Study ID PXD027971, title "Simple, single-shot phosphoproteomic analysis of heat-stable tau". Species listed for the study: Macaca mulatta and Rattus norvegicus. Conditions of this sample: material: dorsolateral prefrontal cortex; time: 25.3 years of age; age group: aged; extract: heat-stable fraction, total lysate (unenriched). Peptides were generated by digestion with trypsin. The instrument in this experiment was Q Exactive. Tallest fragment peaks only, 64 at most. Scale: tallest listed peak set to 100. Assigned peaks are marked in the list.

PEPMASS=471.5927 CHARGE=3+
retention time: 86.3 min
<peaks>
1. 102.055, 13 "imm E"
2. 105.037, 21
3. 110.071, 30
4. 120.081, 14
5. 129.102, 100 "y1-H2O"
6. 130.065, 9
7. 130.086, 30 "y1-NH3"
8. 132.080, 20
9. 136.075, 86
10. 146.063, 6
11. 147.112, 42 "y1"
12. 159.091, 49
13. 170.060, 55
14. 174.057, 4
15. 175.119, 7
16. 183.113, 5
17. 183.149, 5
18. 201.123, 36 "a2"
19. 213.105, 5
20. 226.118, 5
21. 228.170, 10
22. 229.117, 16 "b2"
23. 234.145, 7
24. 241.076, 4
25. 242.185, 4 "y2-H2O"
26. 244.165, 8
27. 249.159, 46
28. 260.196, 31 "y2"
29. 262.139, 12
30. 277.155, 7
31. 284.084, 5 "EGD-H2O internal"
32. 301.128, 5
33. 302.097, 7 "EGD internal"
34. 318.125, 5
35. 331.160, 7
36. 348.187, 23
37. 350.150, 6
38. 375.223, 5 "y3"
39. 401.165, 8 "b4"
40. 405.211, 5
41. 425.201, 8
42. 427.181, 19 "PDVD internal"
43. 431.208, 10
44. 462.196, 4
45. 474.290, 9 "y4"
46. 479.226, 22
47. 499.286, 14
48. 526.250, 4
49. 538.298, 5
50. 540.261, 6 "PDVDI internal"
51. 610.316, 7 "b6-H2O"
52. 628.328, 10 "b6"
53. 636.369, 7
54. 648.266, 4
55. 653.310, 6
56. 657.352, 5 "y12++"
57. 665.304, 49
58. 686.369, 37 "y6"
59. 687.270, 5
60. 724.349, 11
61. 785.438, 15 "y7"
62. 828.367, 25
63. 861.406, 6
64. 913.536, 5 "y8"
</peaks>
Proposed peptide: VEGDVKVPDVDIK
Reliability: 0.99
Elemental formula: C62H105N15O22 | Theoretical neutral mass: 1411.7559 Da | Precursor mass error: +0.3 ppm | Explained intensity: 39% | Bonds covered: 10 of 12 | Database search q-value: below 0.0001 | Residues the ladder does not order: G3-D4, P8-D9
Further peaks fit a co-eluting peptide: IYWMNSK, charge 2, m/z 471.23; its peaks: 234.145 y2, 277.155 b2, 348.187 y3, 479.226 y4, 665.304 y5, 828.367 y6